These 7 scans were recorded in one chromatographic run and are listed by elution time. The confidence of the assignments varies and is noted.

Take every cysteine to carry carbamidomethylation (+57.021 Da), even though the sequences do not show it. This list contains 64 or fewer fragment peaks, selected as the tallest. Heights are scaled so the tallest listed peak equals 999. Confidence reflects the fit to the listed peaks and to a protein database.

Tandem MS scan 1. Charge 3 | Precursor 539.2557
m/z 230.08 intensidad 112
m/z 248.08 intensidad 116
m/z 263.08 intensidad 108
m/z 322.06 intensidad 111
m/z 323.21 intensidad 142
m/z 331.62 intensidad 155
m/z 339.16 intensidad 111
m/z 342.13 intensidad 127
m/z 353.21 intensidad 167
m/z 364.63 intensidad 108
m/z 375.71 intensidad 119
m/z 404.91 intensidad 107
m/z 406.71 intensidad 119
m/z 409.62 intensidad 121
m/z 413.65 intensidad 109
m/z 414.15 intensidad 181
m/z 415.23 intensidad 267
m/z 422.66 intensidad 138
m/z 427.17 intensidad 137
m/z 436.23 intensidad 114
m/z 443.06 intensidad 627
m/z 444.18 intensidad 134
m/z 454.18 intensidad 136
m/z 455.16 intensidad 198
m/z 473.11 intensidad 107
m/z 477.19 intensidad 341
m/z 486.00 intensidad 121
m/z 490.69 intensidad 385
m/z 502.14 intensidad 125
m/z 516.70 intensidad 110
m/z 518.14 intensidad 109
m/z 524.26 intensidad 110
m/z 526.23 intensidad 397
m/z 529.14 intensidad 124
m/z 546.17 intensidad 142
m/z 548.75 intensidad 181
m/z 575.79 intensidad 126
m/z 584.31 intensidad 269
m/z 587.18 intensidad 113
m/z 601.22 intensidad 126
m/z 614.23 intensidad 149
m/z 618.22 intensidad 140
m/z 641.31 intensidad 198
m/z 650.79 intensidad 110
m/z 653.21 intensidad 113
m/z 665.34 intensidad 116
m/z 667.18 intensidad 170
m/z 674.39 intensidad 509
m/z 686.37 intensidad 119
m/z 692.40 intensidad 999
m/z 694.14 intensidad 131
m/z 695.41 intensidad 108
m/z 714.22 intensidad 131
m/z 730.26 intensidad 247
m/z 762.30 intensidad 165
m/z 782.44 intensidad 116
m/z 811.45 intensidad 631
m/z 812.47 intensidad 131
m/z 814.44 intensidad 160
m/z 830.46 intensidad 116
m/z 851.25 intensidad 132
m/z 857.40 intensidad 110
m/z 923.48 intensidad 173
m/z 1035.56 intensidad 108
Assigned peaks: 674.39 (y6), 811.45 (y7), 584.31 (y10++), 1035.56 (y9-NH3), 546.17 (b5-H2O)
Top hit: GEMMDLQHGS(-h2o)LFLR [very weak, 15%] / GEMMD(-h2o)LQHGSLFLR [very weak, 10%] / something unlisted [moderate, 75%]
These differ only in where the modification sits.

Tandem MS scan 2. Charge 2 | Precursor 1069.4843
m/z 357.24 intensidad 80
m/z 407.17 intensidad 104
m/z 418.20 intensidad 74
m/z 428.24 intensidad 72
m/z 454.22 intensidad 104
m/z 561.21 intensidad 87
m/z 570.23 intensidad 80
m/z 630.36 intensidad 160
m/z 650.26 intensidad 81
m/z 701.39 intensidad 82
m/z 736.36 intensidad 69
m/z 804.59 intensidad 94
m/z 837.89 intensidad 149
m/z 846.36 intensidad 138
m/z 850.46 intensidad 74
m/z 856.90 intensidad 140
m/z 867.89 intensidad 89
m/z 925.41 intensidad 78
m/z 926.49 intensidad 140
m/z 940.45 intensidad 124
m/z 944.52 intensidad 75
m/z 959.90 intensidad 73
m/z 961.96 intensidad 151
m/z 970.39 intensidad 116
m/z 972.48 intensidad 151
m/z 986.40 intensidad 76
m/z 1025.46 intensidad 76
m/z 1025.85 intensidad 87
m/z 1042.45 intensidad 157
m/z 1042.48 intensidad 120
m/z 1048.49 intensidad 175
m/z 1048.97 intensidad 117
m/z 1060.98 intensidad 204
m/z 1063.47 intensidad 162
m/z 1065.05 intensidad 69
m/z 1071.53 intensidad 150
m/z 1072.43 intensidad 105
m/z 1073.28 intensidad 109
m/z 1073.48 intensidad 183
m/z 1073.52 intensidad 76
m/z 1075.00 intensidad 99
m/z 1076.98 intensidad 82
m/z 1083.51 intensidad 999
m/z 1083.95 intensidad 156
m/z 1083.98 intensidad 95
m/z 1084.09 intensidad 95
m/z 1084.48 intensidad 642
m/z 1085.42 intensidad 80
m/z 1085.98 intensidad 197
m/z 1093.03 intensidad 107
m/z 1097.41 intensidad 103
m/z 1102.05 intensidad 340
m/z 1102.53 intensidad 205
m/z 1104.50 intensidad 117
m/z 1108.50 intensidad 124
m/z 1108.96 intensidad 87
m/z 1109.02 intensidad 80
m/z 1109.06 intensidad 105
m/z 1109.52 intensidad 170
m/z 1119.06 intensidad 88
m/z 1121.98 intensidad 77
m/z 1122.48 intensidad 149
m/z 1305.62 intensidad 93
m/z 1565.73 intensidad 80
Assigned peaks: 630.36 (y5), 701.39 (y6), 650.26 (b6), 736.36 (y13-NH3++), 1025.46 (y18-NH3++), 1060.98 (p-NH3++)
Top hit: AAFAECCQAADK(carb)AACLLPK [very weak, 35%] / AAFAECCQAADKAACLLPK(carb) [very weak, 5%] / something unlisted [weak, 60%]
These differ only in where the modification sits.

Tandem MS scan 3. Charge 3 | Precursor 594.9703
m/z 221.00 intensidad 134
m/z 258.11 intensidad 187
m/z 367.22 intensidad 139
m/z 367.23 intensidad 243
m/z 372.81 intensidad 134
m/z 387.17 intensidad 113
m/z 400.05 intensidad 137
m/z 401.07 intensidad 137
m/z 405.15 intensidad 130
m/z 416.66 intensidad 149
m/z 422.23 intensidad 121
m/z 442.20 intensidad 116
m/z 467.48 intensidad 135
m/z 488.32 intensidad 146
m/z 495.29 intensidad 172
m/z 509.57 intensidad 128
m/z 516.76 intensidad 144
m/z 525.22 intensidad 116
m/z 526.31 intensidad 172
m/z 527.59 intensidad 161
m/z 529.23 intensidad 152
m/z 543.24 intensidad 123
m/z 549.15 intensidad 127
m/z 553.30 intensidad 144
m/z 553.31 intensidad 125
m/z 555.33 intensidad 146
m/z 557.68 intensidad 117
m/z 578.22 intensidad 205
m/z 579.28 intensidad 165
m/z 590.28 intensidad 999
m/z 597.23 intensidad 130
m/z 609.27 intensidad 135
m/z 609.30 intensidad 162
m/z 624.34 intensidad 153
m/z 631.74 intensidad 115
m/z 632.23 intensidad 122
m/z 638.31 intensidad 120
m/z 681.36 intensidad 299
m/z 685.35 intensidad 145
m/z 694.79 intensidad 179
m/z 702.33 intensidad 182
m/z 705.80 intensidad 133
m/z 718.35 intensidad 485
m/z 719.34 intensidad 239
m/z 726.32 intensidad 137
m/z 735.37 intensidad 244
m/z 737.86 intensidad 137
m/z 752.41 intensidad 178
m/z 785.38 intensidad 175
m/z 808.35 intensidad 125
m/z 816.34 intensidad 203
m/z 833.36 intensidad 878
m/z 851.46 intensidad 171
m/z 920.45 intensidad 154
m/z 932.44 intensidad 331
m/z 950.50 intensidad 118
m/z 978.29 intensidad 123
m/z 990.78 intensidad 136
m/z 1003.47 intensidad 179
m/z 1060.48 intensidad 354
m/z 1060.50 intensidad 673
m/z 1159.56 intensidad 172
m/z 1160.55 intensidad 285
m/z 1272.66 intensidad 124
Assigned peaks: 590.28 (y6), 718.35 (y7), 833.36 (y8), 932.44 (y9), 1003.47 (y10), 1060.50 (y11), 1159.56 (y12), 1272.66 (y13), 685.35 (y14++), 624.34 (b6), 851.46 (b9), 816.34 (y8-NH3), 367.23 (internal GPLV)
Top hit: AVWGPLVGAVDQGTSST(-h2o)R [very weak, 25%] / AVWGPLVGAVDQGT(-h2o)SSTR [very weak, 25%] / AVWGPLVGAVDQGTSS(-h2o)TR [very weak, 15%] / AVWGPLVGAVDQGTS(-h2o)STR [very weak, 15%]
These differ only in where the modification sits.

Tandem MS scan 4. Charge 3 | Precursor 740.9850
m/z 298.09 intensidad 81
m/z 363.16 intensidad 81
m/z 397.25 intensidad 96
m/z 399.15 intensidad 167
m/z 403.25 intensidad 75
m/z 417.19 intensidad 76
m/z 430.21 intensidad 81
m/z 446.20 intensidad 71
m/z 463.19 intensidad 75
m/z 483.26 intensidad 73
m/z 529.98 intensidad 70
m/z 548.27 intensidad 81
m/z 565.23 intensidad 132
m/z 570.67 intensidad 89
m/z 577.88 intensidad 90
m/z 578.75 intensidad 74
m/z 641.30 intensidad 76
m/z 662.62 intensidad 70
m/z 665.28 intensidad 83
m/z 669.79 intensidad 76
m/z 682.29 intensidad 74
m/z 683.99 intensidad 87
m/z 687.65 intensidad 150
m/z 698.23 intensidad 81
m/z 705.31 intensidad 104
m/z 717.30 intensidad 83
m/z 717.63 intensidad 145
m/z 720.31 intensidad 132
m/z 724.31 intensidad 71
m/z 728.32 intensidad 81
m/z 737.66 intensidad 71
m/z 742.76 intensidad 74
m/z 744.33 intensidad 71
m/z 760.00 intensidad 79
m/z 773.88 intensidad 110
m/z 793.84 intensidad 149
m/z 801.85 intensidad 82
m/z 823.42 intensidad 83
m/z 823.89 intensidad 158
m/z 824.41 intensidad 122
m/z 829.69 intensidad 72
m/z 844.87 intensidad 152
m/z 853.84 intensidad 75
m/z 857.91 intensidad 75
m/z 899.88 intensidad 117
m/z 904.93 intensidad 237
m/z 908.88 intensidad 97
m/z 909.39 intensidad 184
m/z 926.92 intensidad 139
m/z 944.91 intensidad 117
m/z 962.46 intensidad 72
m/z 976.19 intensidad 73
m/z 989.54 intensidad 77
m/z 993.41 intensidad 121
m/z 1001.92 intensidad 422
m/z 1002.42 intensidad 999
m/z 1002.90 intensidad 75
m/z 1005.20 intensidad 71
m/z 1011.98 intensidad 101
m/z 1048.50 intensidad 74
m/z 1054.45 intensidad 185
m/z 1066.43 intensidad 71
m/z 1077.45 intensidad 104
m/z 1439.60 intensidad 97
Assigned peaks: 1054.45 (y9), 669.79 (y11++), 1439.60 (y12), 720.31 (y12++), 793.84 (y13++), 908.88 (y15++), 1001.92 (y17++), 899.88 (y15-H2O++), 993.41 (y17-NH3++), 1066.43 (y18-H2O++), 909.39 (y15++ isotope), 1002.42 (y17++ isotope)
Top hit: AFN(deam)AETFTFHADMCTLSEK [moderate, 65%] / something unlisted [very weak, 35%]

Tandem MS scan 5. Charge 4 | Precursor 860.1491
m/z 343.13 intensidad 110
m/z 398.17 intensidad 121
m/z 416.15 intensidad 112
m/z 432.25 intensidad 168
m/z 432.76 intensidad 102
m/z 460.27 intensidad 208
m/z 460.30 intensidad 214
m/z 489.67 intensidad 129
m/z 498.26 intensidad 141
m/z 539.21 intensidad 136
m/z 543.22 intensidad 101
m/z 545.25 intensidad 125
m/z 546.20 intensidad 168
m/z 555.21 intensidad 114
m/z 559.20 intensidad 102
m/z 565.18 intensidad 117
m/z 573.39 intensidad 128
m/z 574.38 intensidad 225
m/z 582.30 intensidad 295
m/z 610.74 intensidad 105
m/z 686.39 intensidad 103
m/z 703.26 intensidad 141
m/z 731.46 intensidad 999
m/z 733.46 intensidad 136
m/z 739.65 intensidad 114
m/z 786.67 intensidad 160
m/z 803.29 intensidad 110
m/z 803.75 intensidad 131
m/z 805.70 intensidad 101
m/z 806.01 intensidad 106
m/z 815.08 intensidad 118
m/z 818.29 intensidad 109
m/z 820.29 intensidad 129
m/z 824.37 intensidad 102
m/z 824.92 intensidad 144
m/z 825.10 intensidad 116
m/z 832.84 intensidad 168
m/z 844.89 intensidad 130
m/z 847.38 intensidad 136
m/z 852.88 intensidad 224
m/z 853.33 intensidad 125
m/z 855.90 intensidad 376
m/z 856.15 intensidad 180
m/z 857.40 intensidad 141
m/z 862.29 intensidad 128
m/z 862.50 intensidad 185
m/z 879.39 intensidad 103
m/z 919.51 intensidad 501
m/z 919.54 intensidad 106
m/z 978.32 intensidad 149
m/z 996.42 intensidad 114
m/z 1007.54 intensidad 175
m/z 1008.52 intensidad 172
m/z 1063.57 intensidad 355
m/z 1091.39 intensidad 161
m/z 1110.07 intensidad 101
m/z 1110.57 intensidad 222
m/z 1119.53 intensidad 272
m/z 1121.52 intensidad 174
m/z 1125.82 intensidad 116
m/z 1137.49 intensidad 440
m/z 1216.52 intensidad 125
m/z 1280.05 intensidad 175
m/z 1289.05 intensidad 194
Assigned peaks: 460.30 (y4), 573.39 (y5), 731.46 (y7), 862.50 (y8), 919.51 (y9), 460.27 (y9++), 1063.57 (y11), 1110.07 (y23++), 703.26 (b6), 818.29 (b7), 978.32 (b8), 489.67 (b8++), 1091.39 (b9), 546.20 (b9++), 832.84 (b14++), 739.65 (b20+++), 1137.49 (b21++), 1216.52 (b23++), 343.13 (b6-H2O++), 1280.05 (b25-NH3++), 855.90 (p-NH3++++), 856.15 (p-NH3++++ isotope), 1110.57 (y23++ isotope)
Top hit: KESES(-h2o)CDCLQGFQLTHSLGGGTGSGMGTLLISK [very weak, 10%] / KES(-h2o)ESCDCLQGFQLTHSLGGGTGSGMGTLLISK [very weak, 10%] / KE(-h2o)SESCDCLQGFQLTHSLGGGTGSGMGTLLISK [very weak, 10%] / KESE(-h2o)SCDCLQGFQLTHSLGGGTGSGMGTLLISK [very weak, 10%] / something unlisted [weak, 60%]
These differ only in where the modification sits.

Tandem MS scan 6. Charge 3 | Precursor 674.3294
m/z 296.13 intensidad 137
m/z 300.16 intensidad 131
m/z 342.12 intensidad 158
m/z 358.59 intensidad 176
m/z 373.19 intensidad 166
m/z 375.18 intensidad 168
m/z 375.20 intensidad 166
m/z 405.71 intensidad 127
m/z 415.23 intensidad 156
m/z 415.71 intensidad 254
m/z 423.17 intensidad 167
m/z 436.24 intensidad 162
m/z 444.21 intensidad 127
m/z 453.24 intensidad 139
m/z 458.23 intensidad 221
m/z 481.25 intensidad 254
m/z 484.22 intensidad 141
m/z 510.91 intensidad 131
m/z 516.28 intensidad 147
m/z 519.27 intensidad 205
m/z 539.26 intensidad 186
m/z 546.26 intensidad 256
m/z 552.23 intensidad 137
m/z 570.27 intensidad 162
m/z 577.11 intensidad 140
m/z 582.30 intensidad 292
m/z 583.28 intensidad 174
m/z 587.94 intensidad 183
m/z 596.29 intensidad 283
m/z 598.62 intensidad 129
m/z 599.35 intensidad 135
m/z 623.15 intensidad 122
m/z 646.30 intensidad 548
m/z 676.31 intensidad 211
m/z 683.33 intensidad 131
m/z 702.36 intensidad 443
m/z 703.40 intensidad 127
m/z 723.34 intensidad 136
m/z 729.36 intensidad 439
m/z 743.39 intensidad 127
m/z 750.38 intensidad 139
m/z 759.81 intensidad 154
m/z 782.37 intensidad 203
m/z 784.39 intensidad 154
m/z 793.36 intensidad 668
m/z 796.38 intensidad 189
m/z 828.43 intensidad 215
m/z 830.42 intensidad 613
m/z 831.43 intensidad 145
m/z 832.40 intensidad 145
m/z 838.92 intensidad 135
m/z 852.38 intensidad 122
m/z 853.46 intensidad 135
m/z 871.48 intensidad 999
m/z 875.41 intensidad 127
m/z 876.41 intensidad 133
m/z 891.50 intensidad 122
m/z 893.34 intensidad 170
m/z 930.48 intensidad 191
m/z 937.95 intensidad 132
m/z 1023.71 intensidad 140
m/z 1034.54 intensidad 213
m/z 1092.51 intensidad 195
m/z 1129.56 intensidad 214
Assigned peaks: 646.30 (y6), 793.36 (y7), 1092.51 (y10), 596.29 (y11++), 782.37 (y14++), 458.23 (b4), 702.36 (b6), 830.42 (b7), 1129.56 (b10), 937.95 (b17++), 481.25 (y5-CH4SO), 582.30 (y6-CH4SO), 729.36 (y7-CH4SO), 828.43 (y8-CH4SO), 875.41 (y8-NH3), 750.38 (y14-CH4SO++), 296.13 (internal TGH), 373.19 (internal QPF), 375.20 (internal FQV), 876.41 (y8-NH3 isotope)
Top hit: FLS(-h2o)QPFQVAEVFTGHM(ox)GK [very weak, 35%] / something unlisted [moderate, 65%]

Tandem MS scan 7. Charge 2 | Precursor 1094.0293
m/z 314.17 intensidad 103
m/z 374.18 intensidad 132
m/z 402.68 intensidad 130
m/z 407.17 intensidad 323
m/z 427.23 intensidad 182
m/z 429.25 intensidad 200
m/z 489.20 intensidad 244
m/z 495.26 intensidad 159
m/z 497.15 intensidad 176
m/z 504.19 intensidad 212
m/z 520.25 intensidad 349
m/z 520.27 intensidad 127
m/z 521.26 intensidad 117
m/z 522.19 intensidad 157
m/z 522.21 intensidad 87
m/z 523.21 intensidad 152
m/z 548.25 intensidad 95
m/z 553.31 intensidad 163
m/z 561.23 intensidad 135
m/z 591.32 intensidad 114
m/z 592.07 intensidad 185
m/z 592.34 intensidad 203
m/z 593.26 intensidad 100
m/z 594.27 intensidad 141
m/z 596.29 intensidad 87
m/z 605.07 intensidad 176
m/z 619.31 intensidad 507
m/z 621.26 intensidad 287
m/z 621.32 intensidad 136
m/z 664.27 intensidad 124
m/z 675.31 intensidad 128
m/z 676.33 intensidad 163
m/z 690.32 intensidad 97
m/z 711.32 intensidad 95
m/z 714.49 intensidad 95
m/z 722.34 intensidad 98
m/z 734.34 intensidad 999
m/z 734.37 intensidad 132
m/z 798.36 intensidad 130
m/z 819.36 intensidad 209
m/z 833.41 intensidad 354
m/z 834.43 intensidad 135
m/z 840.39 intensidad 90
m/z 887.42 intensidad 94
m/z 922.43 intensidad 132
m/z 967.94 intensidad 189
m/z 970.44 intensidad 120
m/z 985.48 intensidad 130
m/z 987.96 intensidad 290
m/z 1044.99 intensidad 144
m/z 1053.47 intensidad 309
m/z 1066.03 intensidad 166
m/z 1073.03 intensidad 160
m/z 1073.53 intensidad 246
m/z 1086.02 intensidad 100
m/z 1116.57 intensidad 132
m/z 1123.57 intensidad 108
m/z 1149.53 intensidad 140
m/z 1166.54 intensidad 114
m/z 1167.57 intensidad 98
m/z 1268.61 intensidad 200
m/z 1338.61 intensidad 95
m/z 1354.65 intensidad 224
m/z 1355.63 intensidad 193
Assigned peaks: 596.29 (y4), 711.32 (y5), 840.39 (y6), 1053.47 (y8), 1354.65 (y11), 834.43 (y14++), 987.96 (y16++), 520.25 (b4), 734.37 (b6), 833.41 (b7), 922.43 (y7-NH3), 1149.53 (y9-NH3), 1116.57 (b10-H2O), 314.17 (internal VDV)
Top hit: VICFVDVSTLNVEDK(carb)DYK [very weak, 30%] / VICFVDVSTLNVEDKDYK(carb) [very weak, 5%] / something unlisted [moderate, 65%]
These differ only in where the modification sits.

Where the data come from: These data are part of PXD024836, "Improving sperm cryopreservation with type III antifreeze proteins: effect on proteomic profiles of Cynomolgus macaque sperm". Sample details: organism: Macaca fascicularis; material: sperm. Digestion protease: trypsin. Measured on timsTOF Pro.